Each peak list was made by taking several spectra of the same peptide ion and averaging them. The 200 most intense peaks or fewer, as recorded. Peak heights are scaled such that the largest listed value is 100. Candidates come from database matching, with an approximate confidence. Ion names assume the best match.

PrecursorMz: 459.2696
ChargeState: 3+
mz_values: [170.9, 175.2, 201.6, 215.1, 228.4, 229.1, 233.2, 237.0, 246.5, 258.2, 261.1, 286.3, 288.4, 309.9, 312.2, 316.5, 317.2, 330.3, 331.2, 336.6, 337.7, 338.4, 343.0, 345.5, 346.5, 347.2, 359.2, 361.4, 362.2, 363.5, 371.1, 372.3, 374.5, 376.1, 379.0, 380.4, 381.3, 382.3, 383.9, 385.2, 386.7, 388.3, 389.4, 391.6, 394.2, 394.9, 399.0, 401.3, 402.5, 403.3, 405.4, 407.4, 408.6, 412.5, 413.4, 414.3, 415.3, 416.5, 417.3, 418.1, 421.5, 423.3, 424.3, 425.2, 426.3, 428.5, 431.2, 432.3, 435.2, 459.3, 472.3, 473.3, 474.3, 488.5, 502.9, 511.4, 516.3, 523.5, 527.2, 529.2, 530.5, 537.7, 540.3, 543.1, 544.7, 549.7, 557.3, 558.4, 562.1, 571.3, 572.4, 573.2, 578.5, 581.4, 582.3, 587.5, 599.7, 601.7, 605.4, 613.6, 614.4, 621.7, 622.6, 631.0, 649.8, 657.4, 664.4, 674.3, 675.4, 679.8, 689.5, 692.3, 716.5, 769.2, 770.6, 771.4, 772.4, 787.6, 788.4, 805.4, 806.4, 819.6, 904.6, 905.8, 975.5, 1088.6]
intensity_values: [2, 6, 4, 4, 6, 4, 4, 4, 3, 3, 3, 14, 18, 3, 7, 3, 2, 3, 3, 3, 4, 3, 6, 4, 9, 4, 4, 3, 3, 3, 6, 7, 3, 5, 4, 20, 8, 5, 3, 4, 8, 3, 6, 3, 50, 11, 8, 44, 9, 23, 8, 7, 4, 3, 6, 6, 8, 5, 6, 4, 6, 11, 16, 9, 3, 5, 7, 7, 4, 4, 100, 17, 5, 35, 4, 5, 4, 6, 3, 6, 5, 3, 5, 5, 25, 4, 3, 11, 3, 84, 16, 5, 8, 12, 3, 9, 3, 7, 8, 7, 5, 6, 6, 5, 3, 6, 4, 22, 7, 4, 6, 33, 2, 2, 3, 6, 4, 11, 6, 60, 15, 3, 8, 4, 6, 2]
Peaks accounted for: y1 = 175.2, y3 = 401.3, y4 = 472.3, y5 = 571.3, y5^2 = 286.3, y7 = 771.4, y10^2 = 558.4, b2 = 261.1, b3 = 376.1, b6 = 692.3, b6^2 = 346.5, b7 = 805.4, b7^2 = 403.3, b9 = 975.5, b9^2 = 488.5, b10 = 1088.6, b10^2 = 544.7, b6-H2O = 674.3, b7-H2O^2 = 394.2, a2 = 233.2, y4 iso1 = 473.3, y5 iso1 = 572.4, b6-H2O iso1 = 675.4, b7 iso1 = 806.4
Possible identities: {"FLDTQSLVALIR": "high"}
Mods: none
Elemental formula: C63H106N16O18
Matched intensity: 52%
Protein match: Uncharacterized protein YjiN (yjiN, P39385)
Location: 96-107
Taxon: Escherichia coli
Residues the ladder does not order: F1-L2, T4-Q5

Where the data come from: The sample comes from Escherichia coli. The technique used to fragment the peptides was CID. Fragment tolerance: 0.5 m/z.